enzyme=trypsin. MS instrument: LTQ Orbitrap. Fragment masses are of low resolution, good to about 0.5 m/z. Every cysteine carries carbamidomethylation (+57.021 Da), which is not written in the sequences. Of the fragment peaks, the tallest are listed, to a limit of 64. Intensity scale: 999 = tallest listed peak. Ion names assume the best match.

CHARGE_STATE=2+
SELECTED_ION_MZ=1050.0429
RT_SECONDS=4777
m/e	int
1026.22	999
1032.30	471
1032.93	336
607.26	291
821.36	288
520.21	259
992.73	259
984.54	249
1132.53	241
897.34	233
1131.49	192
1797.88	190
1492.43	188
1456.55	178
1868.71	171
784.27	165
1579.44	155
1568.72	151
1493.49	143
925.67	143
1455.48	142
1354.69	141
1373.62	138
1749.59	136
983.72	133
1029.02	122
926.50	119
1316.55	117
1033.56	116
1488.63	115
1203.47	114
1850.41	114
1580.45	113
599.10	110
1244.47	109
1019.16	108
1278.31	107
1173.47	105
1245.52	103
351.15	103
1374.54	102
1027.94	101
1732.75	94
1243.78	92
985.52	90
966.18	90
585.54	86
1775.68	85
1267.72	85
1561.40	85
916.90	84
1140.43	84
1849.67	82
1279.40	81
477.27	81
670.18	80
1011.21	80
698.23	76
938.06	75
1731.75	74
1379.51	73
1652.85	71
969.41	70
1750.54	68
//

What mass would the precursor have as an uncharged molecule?
The value is 2098.071 Da, the product of (m/z − 1.00728) and 2.

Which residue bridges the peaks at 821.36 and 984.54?
The spacing of 163.18 matches tyrosine (Y), whose residue mass is 163.06.

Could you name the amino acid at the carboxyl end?
K, that is, lysine.

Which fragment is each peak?
y5 (520.21), y6 (607.26), y8 (821.36), y9 (984.54), y10 (1131.49), y11 (1244.47), y12 (1373.62), y13 (1488.63), b11 (1379.51), b15 (1775.68), a6 (698.23), y9 13C (985.52), y11 13C (1245.52), y12 13C (1374.54)

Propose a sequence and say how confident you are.
  DK[+6.0201]PTYDEIFYTLSPVNGK[+6.0201], probability 0.99

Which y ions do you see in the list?
y5, y6, y8, y9, y10, y11, y12 and y13.

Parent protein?
EH domain-containing protein 1 (Ehd1, Q9WVK4), residues 444 to 461.